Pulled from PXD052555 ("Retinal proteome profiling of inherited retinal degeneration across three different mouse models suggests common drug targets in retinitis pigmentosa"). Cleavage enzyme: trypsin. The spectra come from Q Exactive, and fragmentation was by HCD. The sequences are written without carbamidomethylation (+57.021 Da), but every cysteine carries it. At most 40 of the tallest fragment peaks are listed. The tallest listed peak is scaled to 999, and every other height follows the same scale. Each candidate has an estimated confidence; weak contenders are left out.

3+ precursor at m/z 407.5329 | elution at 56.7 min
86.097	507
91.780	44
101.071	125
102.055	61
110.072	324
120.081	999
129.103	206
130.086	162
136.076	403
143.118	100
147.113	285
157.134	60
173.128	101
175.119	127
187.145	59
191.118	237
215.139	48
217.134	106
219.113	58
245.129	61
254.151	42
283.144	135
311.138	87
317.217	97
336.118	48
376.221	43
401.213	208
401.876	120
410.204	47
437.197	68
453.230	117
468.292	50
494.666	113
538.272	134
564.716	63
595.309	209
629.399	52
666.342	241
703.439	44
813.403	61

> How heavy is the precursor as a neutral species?
Result 1219.577 Da; calc: (m/z − 1.00728) × 3.

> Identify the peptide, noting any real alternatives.
PFYFQHPER, almost certain, 99%

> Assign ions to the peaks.
120.081: F immonium
136.076: Y immonium
110.072: H immonium
666.342: y(5)
401.213: y(3)
283.144: internal FY-CO
538.272: y(4)
175.119: y(1)
101.071: Q immonium
217.134: a(2)
311.138: internal FY
813.403: y(6)
102.055: E immonium
245.129: b(2)

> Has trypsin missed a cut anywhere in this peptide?
None present.

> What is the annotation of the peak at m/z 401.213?
m/z 401.213 is y(3): the last 3 residues (PER), charge 1+.